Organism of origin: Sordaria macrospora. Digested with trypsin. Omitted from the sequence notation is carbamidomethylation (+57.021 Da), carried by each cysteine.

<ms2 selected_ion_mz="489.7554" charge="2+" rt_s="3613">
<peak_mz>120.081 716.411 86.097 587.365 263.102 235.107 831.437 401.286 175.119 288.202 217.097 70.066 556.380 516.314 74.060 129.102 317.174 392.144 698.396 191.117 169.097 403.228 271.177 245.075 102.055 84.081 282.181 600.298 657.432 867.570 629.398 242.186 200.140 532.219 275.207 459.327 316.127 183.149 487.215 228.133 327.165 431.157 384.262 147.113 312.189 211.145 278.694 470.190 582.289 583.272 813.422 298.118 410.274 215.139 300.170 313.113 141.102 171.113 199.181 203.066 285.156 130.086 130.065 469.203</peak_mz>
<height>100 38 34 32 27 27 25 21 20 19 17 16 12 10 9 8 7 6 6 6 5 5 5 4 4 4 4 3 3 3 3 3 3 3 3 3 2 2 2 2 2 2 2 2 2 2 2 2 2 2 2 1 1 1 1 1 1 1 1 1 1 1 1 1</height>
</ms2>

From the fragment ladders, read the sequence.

Neutral precursor mass: 977.496 Da, from m/z 489.7554 at charge 2+.

y ladder as read from the C-terminus, with water plus a proton (19.018) as the base:
y1 175.119: +156.101 = R
y2 288.202: +113.083 = L/I
y3 401.286: +113.084 = L/I
y4 587.365: +186.079 = W
y5 716.411: +129.046 = E
y6 831.437: +115.026 = D
Last y ion to MH+: 147.07 = F

Reading the b ions from the N-terminus, with a proton (1.007) as the start:
b2 263.102: +262.095 = maybe D + F, or M + M; order not shown
b3 392.144: +129.042 = E

The matched sequence, FDEWILR, has a theoretical mass of 977.497 Da. Note that the steps do not separate L from I.

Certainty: 0.99
Assignments: 86.097 -> immonium L/I, 102.055 -> immonium E, 120.081 -> immonium F, 175.119 -> y1+, 235.107 -> a2+, 245.075 -> internal DE, 263.102 -> b2+, 271.177 -> y2-NH3+, 288.202 -> y2+, 298.118 -> internal EW-H2O, 300.170 -> internal WI, 316.127 -> internal EW, 384.262 -> y3-NH3+, 392.144 -> b3+, 401.286 -> y3+, 431.157 -> internal DEW, 587.365 -> y4+, 698.396 -> y5-H2O+, 716.411 -> y5+, 813.422 -> y6-H2O+, 831.437 -> y6+